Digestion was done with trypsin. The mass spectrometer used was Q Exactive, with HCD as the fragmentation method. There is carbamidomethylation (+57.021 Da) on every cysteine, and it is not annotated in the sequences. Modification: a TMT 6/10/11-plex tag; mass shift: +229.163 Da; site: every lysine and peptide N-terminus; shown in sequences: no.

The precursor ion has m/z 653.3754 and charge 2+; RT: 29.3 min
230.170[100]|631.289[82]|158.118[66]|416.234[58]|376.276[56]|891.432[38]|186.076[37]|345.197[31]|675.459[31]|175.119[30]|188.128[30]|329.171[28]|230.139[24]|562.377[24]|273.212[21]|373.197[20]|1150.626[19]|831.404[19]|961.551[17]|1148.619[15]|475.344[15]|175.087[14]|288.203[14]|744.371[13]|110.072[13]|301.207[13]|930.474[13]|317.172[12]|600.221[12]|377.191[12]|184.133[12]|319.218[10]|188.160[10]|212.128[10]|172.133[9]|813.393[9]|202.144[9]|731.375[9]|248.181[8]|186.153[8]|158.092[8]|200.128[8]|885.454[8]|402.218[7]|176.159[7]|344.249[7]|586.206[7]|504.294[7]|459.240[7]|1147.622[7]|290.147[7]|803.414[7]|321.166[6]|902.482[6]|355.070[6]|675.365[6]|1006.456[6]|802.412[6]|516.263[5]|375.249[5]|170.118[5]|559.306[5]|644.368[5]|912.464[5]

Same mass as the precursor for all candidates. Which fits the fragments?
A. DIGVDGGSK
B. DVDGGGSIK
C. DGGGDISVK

Best fit: C
Matched fragment ions of the b and y series: 4 for A, 4 for B and 13 for C.

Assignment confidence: confident, 99%
Ion assignments: 230.170 = intact tag, 345.197 = b1, 376.276 = y1, 402.218 = b2, 459.240 = b3, 475.344 = y2, 516.263 = b4, 562.377 = y3, 631.289 = b5, 644.368 = prec-H2O^2+, 675.459 = y4, 744.371 = b6, 803.414 = a7, 813.393 = b7-H2O, 831.404 = b7, 902.482 = a8, 912.464 = b8-H2O, 930.474 = b8, 961.551 = y8